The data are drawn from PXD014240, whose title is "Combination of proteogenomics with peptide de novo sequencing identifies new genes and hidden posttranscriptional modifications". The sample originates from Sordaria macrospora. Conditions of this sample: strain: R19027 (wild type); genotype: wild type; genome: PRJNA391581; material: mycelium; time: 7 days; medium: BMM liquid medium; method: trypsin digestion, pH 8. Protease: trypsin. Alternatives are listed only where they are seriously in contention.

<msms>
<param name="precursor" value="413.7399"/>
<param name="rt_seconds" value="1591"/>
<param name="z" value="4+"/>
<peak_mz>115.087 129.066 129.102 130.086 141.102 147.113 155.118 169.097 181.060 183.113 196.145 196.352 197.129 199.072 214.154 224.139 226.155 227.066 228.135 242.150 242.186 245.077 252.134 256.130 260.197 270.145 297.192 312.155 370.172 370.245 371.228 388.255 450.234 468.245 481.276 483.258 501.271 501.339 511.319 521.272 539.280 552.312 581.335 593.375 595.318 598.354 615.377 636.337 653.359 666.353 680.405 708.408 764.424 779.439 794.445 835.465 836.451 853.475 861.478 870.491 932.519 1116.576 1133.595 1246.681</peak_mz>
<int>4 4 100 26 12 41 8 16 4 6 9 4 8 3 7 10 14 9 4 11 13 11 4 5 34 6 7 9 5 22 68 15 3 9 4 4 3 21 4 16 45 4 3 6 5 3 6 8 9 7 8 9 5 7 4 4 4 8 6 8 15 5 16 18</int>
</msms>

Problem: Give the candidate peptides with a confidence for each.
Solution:
1. EDIKAPKPASNLQIK (0.99)

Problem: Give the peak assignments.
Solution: y1-H2O at 129.102, y1-NH3 at 130.086, internal AP-CO at 141.102, y1 at 147.113, internal AP at 169.097, internal LQ-CO at 214.154, internal PK at 226.155, b2-H2O at 227.066, internal NL at 228.135, internal LQ at 242.150, y2-H2O at 242.186, b2 at 245.077, internal PAS at 256.130, y2 at 260.197, b5-H2O++ at 270.145, internal KAP at 297.192, internal PASN at 370.172, y3-H2O at 370.245, y3-NH3 at 371.228, y3 at 388.255, b4-H2O at 468.245, internal PKPAS at 481.276, internal PASNL at 483.258, y4 at 501.339, b5-H2O at 539.280, internal PKPASN at 595.318, y5-NH3 at 598.354, y5 at 615.377, b6-H2O at 636.337, b7-H2O at 764.424, y8-NH3 at 853.475, b8-H2O at 861.478, y8 at 870.491, b9-H2O at 932.519, b11-H2O at 1133.595, b12-H2O at 1246.681

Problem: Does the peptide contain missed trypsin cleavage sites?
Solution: 1; cleavage was missed after K4.

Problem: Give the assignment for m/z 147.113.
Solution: The ion at m/z 147.113 is y1, corresponding to the last residue (K), charge 1+.

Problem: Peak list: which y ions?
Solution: y1, y2, y3, y4, y5 and y8.